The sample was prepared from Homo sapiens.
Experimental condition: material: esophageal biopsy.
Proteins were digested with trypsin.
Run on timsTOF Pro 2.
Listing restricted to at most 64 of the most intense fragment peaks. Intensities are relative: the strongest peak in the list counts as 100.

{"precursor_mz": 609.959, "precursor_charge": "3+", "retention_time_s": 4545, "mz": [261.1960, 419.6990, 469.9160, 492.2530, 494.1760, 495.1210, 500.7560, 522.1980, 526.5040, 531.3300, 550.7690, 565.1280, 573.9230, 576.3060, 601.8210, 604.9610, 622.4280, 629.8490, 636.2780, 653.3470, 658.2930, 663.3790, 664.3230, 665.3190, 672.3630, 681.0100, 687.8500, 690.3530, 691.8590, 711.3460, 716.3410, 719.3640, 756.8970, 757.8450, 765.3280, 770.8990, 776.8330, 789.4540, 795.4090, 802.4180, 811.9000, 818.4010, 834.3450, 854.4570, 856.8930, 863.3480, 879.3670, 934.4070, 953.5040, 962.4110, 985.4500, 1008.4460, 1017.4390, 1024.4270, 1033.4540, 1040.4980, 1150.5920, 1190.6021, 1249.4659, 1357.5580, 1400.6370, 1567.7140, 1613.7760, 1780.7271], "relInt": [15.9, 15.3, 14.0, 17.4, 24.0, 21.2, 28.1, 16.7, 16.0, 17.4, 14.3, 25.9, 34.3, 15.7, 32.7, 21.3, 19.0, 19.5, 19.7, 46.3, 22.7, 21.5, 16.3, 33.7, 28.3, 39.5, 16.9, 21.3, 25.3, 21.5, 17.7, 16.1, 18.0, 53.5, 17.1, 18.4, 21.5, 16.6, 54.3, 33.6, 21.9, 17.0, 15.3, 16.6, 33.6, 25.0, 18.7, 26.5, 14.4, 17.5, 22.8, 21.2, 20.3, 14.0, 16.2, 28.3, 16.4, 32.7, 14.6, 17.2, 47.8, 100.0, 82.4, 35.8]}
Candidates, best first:
1) VDVNAPDVQAPDWHLK with an aluminium ion in place of three protons (+23.958 Da); the site is not settled (40%)
Neutral mass: 1826.855 Da
Annotation: y14 = 1613.7760, y6 = 795.4090, y13^2 = 757.8450, y12 = 1400.6370, y11^2 = 665.3190, b9 = 962.4110, b10 = 1033.4540, b8 = 834.3450